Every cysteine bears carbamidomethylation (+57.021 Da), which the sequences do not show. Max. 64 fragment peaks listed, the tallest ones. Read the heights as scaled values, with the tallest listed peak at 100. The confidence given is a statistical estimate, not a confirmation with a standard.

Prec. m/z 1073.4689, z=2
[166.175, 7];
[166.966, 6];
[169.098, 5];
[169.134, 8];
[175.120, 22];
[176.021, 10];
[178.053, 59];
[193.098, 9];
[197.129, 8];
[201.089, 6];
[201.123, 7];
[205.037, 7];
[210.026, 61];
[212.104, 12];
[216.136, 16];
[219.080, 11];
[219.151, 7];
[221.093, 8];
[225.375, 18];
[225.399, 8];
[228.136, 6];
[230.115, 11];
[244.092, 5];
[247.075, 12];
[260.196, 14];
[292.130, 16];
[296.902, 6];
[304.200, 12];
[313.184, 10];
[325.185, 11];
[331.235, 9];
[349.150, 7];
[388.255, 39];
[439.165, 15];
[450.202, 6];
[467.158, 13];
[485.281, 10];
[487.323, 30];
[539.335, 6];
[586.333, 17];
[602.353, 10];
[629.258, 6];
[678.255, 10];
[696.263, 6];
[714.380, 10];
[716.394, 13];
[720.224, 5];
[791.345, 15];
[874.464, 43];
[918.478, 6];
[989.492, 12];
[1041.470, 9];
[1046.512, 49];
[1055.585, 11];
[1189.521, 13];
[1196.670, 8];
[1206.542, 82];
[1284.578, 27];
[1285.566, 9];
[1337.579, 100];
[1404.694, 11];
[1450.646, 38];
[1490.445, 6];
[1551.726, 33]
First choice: DMGYQTLMCGDGTNDVGALK [99%]
Calculated monoisotopic mass: 2144.9177 Da | Error: +2.6 ppm | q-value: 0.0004 | Protein match: Endoplasmic reticulum transmembrane helix translocase (SPF1, P39986) | Observed mass: 2144.923 Da
Peak annotations: 260.196 y(2), 331.235 y(3), 388.255 y(4), 487.323 y(5), 602.353 y(6), 716.394 y(7), 874.464 y(9), 989.492 y(10), 1046.512 y(11), 1206.542 y(12), 1337.579 y(13), 1450.646 y(14), 1551.726 y(15), 247.075 b(2), 467.158 b(4), 696.263 b(6), 1189.521 y(12)-NH3, 678.255 b(6)-H2O, 791.345 b(7)-H2O, 219.080 a(2), 439.165 a(4), 193.098 int(GY-CO), 212.104 int(QT-H2O), 221.093 int(GY), 228.136 int(VGA), 230.115 int(QT), 292.130 int(YQ), 349.150 int(GYQ), 450.202 int(GYQT)

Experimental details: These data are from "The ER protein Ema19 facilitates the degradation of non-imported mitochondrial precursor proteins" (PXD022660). The study's record names Chlamydomonas reinhardtii and Saccharomyces cerevisiae. Conditions of this sample: material: cell lysate; medium: full medium with 2% glucose; extract: GFP-Trap co-immunoprecipitation, on-bead tryptic digest. The sample was digested using trypsin. Run on Q Exactive HF. Fragment m/z values are singly charged equivalents where a charge could be assigned, and as recorded otherwise.